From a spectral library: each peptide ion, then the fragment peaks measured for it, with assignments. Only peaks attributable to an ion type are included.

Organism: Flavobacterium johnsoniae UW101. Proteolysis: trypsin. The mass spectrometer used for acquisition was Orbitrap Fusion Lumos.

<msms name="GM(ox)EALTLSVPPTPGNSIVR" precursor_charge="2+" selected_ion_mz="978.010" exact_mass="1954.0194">
<mz>175.118 205.063 270.107 277.083 334.106 341.142 348.119 405.142 454.227 519.284 742.416 940.508 1020.539 1037.565 1136.634 1223.664 1336.747 1437.800 1438.794</mz>
<rel_int>4 4 3 4 3 3 4 5 5 4 6 5 13 100 11 19 10 7 7</rel_int>
<assignment>"y1" "b2" "b3-CH4SO" "internal M(ox)E" "b3" "b4-CH4SO" "internal M(ox)EA" "b4" "b5-CH4SO" "y10^2" "y7" "y9" "y10-NH3" "y10" "y11" "y12" "y13" "y14" "y14 M+1"</assignment>
</msms>
Probability correct: 0.99

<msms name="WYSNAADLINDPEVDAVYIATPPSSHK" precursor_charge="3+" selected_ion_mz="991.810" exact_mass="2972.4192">
<mz>159.091 199.107 202.081 227.102 230.076 249.159 258.107 266.160 273.118 277.153 284.171 286.139 300.154 322.154 326.170 327.129 342.128 343.160 350.148 369.175 371.200 372.150 436.181 437.180 440.219 441.196 449.201 456.171 458.234 506.234 512.233 534.197 537.276 555.286 605.232 611.301 622.257 634.328 652.338 676.272 693.295 735.375 753.386 791.299 806.412 808.322 824.422 903.396 904.383 919.495 921.406 937.504 1017.466 1034.489 1082.553 1100.567 1199.633 1246.534 1263.557 1270.668 1385.697 1489.649 1710.855</mz>
<rel_int>7 3 3 14 2 6 2 3 6 3 5 4 3 15 8 3 4 3 5 4 3 2 3 3 2 23 2 3 2 6 7 2 2 11 4 3 6 13 100 3 3 3 22 5 10 5 22 2 6 3 7 15 4 7 4 22 5 3 8 4 5 3 3</rel_int>
<assignment>"W immonium" "internal TP" "internal SN" "internal PE" "internal ND" "internal YI-CO" "internal AAD" "y2-H2O" "internal SNA" "internal YI" "y2" "internal VDA" "internal ADL" "a2" "internal PEV" "internal NDP" "internal DPE" "internal IND" "b2" "internal PPSS" "y3" "internal NAAD" "internal YSNA" "b3" "y4-H2O" "internal DPEV" "internal DAVY" "internal NDPE" "y4" "internal PPSSH" "internal PEVDA" "b4-NH3" "y5-H2O" "y5" "b5-NH3" "internal PEVDAV" "b5" "y6-H2O" "y6" "b6-NH3" "b6" "y7-H2O" "y7" "b7-NH3" "y8-H2O" "b7" "y8" "b8-H2O" "b8-NH3" "y9-H2O" "b8" "y9" "b9-NH3" "b9" "y10-H2O" "y10" "y11" "b11-NH3" "b11" "y12" "y13" "b13" "y16"</assignment>
</msms>
Probability correct: 0.99